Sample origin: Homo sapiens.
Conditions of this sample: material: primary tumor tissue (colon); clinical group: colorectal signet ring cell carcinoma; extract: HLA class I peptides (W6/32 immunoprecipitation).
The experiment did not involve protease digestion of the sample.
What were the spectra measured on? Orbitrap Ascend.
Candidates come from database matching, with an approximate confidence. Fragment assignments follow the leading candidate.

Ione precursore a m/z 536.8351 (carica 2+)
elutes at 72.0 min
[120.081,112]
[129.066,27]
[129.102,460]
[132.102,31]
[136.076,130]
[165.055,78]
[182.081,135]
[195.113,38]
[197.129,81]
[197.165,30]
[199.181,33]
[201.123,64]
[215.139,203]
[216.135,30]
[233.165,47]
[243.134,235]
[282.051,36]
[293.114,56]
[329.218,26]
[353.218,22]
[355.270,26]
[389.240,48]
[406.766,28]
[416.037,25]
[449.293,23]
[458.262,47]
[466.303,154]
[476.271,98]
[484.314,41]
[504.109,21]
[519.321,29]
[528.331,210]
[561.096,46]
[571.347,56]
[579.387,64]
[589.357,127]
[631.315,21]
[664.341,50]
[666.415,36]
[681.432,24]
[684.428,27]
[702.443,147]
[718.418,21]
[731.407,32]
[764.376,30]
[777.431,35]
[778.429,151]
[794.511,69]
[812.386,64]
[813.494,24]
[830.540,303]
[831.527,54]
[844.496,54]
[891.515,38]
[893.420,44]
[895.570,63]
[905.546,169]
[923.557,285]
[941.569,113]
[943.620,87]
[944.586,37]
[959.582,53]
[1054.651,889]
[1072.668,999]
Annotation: 132.102 y1+ +L | 389.240 y3+ +KE | 476.271 y4+ +S | 589.357 y5+ +L | 702.443 y6+ +L | 830.540 y7+ +K | 943.620 y8+ +I | 243.134 b2+ +EI | 484.314 b4+ +KL | 684.428 b6+ +LS | 406.766 b7++ +K | 941.569 b8+ +E | 458.262 y4-H2O+ | 571.347 y5-H2O+ | 353.218 b3-H2O+ | 466.303 b4-H2O+ | 579.387 b5-H2O+ | 666.415 b6-H2O+ | 794.511 b7-H2O+ | 923.557 b8-H2O+ | 215.139 a2+ | 1072.668 precursor+ | 329.218 int. LSK | 355.270 int. IKL
Candidate sequences:
1. EIKLLSKEL (0.99)
Chemical formula: C49H89N11O15
Monoisotopic mass: 1071.6540 Da
Precursor mass error: +1.6 ppm
Explained intensity: 48%
Cleavages seen: 8 of 8
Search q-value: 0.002
Protein: Immunoglobulin superfamily member 6 (IGSF6, O95976)
Location: 143-151
Residues whose order the peaks leave open: none